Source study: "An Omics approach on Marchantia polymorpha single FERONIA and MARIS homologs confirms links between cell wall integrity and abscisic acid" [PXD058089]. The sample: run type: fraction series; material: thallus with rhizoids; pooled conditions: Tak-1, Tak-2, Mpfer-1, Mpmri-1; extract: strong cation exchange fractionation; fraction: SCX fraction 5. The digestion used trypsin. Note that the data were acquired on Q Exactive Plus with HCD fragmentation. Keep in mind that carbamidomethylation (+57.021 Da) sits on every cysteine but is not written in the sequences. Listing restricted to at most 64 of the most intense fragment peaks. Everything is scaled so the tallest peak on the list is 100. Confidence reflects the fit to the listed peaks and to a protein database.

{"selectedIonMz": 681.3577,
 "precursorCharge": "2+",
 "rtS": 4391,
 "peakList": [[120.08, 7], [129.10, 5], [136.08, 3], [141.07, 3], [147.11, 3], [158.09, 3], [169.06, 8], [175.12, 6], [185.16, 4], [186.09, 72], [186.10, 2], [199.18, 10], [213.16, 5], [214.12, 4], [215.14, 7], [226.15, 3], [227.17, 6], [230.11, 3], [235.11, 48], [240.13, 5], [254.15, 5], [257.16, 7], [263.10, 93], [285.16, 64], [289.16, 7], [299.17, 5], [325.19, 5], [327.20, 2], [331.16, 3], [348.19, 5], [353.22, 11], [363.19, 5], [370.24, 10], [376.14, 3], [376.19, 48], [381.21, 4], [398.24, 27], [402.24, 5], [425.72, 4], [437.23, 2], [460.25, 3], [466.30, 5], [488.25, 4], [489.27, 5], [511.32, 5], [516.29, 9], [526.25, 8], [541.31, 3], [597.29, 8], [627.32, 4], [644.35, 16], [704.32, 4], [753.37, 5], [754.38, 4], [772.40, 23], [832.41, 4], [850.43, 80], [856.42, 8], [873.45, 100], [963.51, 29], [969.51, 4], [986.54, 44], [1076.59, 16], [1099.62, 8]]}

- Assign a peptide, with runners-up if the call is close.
  DFLITQQNLNR
Posterior probability: 0.90

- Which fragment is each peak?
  {"120.08": "F immonium", "158.09": "y1-17", "175.12": "y1", "199.18": "internal LI-28", "215.14": "internal IT", "227.17": "internal LI", "230.11": "internal TQ", "235.11": "a2", "263.10": "b2", "289.16": "y2", "348.19": "a3", "376.19": "b3", "402.24": "y3", "437.23": "y7^2+", "489.27": "b4", "516.29": "y4", "541.31": "y9-18^2+", "627.32": "y5-17", "644.35": "y5", "772.40": "y6", "856.42": "y7-17", "873.45": "y7", "969.51": "y8-17", "986.54": "y8", "1099.62": "y9"}
Probably co-isolated: ANVILPGVAYSEK, 2+, precursor 680.88. Ions: y1 147.11, b2 186.09, b3 285.16, y3 363.19, b4 398.24, b5 511.32, y4 526.25, y5 597.29, y8 850.43, y9 963.51, y10 1076.59